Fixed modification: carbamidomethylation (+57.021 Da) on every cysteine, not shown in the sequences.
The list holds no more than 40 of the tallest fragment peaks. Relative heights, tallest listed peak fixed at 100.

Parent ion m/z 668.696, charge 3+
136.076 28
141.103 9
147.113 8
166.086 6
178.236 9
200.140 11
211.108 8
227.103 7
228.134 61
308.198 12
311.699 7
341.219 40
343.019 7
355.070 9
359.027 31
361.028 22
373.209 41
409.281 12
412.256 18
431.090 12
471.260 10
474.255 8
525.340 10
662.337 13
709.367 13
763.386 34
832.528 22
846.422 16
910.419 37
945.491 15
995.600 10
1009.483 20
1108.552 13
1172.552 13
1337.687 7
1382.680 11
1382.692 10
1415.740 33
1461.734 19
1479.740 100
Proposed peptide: INLIAPPLYVM(ox)TTSTPEK
Conf.: very high
Explained intensity: 80% | Order not fixed by the main ion series: I1-N2, I4-A5, P7-L8, T13-S14, P16-E17
Fragment assignments:
imm. Y 136.076
y1 147.113
a2 200.140
b2-NH3 211.108
internal-PE 227.103
b2 228.134
internal-PPL 308.198
b3 341.219
y3 373.209
internal-NLIA 412.256
internal-PPLY 471.260
y4 474.255
b5 525.340
y6 662.337
y7 763.386
b8 832.528
y8-CH4SO 846.422
y8 910.419
y9-CH4SO 945.491
b9 995.600
y9 1009.483
y10-CH4SO 1108.552
y10 1172.552
y12 1382.692
y13-CH4SO 1415.740
y13-H2O 1461.734
y13 1479.740

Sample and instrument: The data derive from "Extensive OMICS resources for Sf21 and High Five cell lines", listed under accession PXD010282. Species in the dataset: Spodoptera frugiperda and Trichoplusia ni. The sample: strain: High Five; material: cells; extract: tryptic peptides, high pH reversed-phase prefractionated; method: MaxQuant Andromeda peak list, HCD FTMS. The enzyme used for digestion was trypsin. Fragment peaks have been charge-reduced to 1+ wherever their charge could be determined.